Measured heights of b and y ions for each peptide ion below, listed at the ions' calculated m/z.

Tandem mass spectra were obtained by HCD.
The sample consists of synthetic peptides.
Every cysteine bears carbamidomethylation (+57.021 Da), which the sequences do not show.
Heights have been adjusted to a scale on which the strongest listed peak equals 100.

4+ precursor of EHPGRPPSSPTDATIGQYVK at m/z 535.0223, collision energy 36
147.113(17) <y1>
246.181(13) <y2>
267.109(100) <b2>
354.208(4) <y6(2+)>
364.162(2) <b3>
409.245(16) <y3>
473.230(10) <b9(2+)>
537.303(4) <y4>
572.281(3) <b11(2+)>
577.284(6) <b5>
594.325(84) <y5>
629.794(19) <b12(2+)>
665.313(10) <b13(2+)>
707.409(27) <y6>
715.837(3) <b14(2+)>
808.456(9) <y7>
879.493(2) <y8>
945.454(2) <b9>

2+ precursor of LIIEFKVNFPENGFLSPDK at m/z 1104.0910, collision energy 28
227.175(60) <b2>
340.259(40) <b3>
359.193(100) <y3>
446.225(80) <y4>
469.302(40) <b4>
616.370(40) <b5>
744.465(40) <b6>
796.409(40) <y14(2+)>
843.534(100) <b7>
869.944(20) <y15(2+)>
877.441(40) <y8>
934.465(40) <y16(2+)>
957.577(60) <b8>
991.007(60) <y17(2+)>
1250.605(80) <y11>
1364.648(100) <y12>
1463.717(80) <y13>

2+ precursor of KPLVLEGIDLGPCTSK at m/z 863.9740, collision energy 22
147.113(15) <y1>
226.155(22) <b2>
438.307(35) <b4>
592.276(26) <y5>
649.297(54) <y6>
680.434(43) <b6>
762.381(100) <y7>
799.927(97) <y15(2+)>
877.408(36) <y8>
965.567(67) <b9>
1047.514(58) <y10>
1078.651(30) <b10>
1135.672(26) <b11>
1176.557(81) <y11>
1289.641(84) <y12>
1388.709(29) <y13>
1501.793(44) <y14>

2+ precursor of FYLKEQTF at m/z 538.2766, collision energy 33
166.086(46) <y1>
267.134(22) <y2>
311.139(51) <b2>
395.193(7) <y3>
424.223(7) <b3>
524.235(5) <y4>
652.330(39) <y5>
681.361(8) <b5>
765.414(100) <y6>
809.419(14) <b6>
910.467(14) <b7>
928.477(17) <y7>

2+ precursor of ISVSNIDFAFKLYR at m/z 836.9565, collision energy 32
175.119(14) <y1>
201.123(31) <b2>
300.192(4) <b3>
338.182(16) <y2>
387.224(5) <b4>
451.266(21) <y3>
472.771(4) <y7(2+)>
501.267(11) <b5>
530.285(5) <y8(2+)>
579.361(16) <y4>
586.827(5) <y9(2+)>
614.351(4) <b6>
643.848(8) <y10(2+)>
687.364(26) <y11(2+)>
726.430(23) <y5>
729.378(3) <b7>
736.898(13) <y12(2+)>
780.414(14) <y13(2+)>
797.467(30) <y6>
944.535(50) <y7>
1059.562(100) <y8>
1172.646(31) <y9>
1222.647(1) <b11>
1286.689(25) <y10>
1373.721(45) <y11>
1472.790(7) <y12>
1559.822(5) <y13>

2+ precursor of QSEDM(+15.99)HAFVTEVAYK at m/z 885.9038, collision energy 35
147.113(76) <y1>
216.098(6) <b2>
310.176(100) <y2>
345.140(3) <b3>
381.213(59) <y3>
460.167(4) <b4>
480.282(25) <y4>
582.806(9) <y10(2+)>
609.324(13) <y5>
710.372(22) <y6>
744.262(10) <b6>
809.440(13) <y7>
815.299(5) <b7>
956.509(20) <y8>
962.367(6) <b8>
1027.546(25) <y9>
1061.436(5) <b9>
1164.605(5) <y10>
1291.526(4) <b11>

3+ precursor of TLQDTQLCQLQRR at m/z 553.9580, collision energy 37
175.119(20) <y1>
215.139(13) <b2>
343.198(2) <b3>
430.730(7) <y6(2+)>
458.225(1) <b4>
487.272(10) <y7(2+)>
551.301(9) <y8(2+)>
601.825(70) <y9(2+)>
659.338(51) <y10(2+)>
723.368(100) <y11(2+)>
779.910(6) <y12(2+)>
800.415(3) <b7>
860.452(2) <y6>

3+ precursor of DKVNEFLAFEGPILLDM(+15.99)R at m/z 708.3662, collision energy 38
175.119(36) <y1>
244.129(11) <b2>
322.154(100) <y2>
343.198(12) <b3>
437.181(38) <y3>
437.247(16) <y7(2+)>
457.241(9) <b4>
459.240(9) <b8(2+)>
550.265(80) <y4>
586.283(32) <b5>
639.332(5) <y11(2+)>
663.349(100) <y5>
733.352(36) <b6>
776.433(30) <y6>
846.436(29) <b7>
873.486(36) <y7>
917.473(48) <b8>
930.508(36) <y8>
1059.550(12) <y9>
1064.541(11) <b9>
1206.619(2) <y10>
1250.605(7) <b11>

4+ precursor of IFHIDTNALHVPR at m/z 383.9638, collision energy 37
175.119(38) <y1>
254.653(44) <y4(2+)>
272.172(94) <y2>
311.195(6) <y5(2+)>
346.714(3) <y6(2+)>
371.240(56) <y3>
398.219(27) <b3>
403.735(2) <y7(2+)>
424.898(3) <y11(3+)>
454.259(4) <y8(2+)>
508.299(100) <y4>
511.303(1) <b4>
511.773(4) <y9(2+)>
568.315(2) <y10(2+)>
621.383(29) <y5>
626.330(1) <b5>
692.420(14) <y6>
806.463(9) <y7>
907.511(7) <y8>
912.457(2) <b8>
1022.538(10) <y9>